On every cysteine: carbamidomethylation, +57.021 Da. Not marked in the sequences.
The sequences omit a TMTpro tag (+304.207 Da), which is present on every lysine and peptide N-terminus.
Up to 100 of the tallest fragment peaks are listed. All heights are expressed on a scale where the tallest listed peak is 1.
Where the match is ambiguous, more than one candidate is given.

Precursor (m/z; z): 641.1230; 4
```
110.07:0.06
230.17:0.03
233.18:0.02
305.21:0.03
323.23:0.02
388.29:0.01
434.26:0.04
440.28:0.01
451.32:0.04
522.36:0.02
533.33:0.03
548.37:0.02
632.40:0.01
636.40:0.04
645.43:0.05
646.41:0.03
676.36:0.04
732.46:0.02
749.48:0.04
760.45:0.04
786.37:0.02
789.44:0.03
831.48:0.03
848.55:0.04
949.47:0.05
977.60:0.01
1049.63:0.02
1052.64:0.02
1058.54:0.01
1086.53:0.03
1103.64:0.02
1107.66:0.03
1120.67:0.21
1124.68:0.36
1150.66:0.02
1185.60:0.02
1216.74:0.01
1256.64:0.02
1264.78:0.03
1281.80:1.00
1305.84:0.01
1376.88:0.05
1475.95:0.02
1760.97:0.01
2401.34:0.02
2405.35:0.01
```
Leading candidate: NQELCHVAVEKPPK, high
Modifications: only the fixed ones; Elemental formula: C95[13C]21H192N24[15N]6O31S; Precursor mass error: +0.5 ppm; Explained intensity: 17%; Backbone bonds with an ion: 9 of 13; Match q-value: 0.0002; Residues whose order the peaks leave open: N1-E3, V9-K11
Peaks accounted for:
110.07 → Imm-H
305.21 → tag ion
451.32 → y1
548.37 → y2
645.43 → y3
676.36 → b3
789.44 → b4
949.47 → b5
1058.54 → a6
1086.53 → b6
1185.60 → b7
1256.64 → b8
1305.84 → y6
1376.88 → y7
1475.95 → y8

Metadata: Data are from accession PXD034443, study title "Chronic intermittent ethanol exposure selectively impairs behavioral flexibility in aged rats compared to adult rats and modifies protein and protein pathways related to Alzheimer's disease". Sampled organism(s): Rattus norvegicus. Recorded for this sample: material: hippocampus; time: aged (70 weeks old at start); tmt mix: ethanol gavage and water gavage rats; fraction: 4. enzyme=trypsin. Instrument of acquisition: Q Exactive HF.